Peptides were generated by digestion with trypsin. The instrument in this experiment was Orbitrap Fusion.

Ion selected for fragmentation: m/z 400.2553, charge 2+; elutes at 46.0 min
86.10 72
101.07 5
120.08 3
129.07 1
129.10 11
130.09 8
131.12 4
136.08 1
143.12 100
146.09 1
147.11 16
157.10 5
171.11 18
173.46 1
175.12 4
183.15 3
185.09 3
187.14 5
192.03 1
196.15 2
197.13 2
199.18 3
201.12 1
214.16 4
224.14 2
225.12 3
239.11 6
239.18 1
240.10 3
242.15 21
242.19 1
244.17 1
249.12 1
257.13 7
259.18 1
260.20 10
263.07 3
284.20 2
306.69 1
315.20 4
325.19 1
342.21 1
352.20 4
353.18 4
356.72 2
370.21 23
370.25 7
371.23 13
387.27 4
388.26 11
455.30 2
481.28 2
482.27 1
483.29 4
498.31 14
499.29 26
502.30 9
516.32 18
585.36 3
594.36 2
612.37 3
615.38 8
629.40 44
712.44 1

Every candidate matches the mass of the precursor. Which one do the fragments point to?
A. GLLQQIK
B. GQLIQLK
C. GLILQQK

The answer is GLLQQIK, option A. The b and y ions that match come to 8 for A, 3 for B and 6 for C.

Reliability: 98%
Peak assignments:
* 86.10 = imm. L/I
* 101.07 = imm. Q
* 129.10 = y1-H2O
* 130.09 = y1-NH3
* 143.12 = a2
* 147.11 = y1
* 171.11 = b2
* 214.16 = int LQ-CO
* 242.15 = int LQ
* 242.19 = y2-H2O
* 257.13 = int QQ
* 260.20 = y2
* 284.20 = b3
* 306.69 = y5-NH3++
* 315.20 = y5++
* 370.21 = int LQQ
* 370.25 = y3-H2O
* 371.23 = y3-NH3
* 388.26 = y3
* 483.29 = int LLQQ
* 498.31 = y4-H2O
* 499.29 = y4-NH3
* 516.32 = y4
* 612.37 = y5-NH3
* 629.40 = y5